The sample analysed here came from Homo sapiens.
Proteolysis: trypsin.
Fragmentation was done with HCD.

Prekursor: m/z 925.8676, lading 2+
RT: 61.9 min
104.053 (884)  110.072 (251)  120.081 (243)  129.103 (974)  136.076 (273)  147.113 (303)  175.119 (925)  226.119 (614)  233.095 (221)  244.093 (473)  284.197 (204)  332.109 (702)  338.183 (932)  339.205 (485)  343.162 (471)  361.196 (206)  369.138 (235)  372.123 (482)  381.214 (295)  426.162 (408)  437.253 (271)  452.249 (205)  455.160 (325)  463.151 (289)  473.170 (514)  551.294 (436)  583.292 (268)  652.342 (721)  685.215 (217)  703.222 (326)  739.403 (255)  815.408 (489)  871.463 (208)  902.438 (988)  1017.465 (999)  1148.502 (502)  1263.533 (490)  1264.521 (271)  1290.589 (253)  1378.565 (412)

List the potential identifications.
[-17.0265]-QEMTDDMDSYTNVYR
Chance of being right: 0.99

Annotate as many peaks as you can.
1017.465 (y8); 902.438 (y7); 338.183 (y2); 175.119 (y1); 104.053 (immonium M); 652.342 (y5); 332.109 (internal TDD); 473.170 (b4); 1148.502 (y9); 1263.533 (y10); 815.408 (y6); 372.123 (b3); 551.294 (y4); 1378.565 (y11); 703.222 (b6); 455.160 (b4-H2O); 463.151 (internal MTDD); 136.076 (immonium Y); 437.253 (y3); 233.095 (internal MT); 685.215 (b6-H2O)

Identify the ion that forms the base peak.
The ion y8 accounts for m/z 1017.465: the last 8 residues (DSYTNVYR), charge 1+.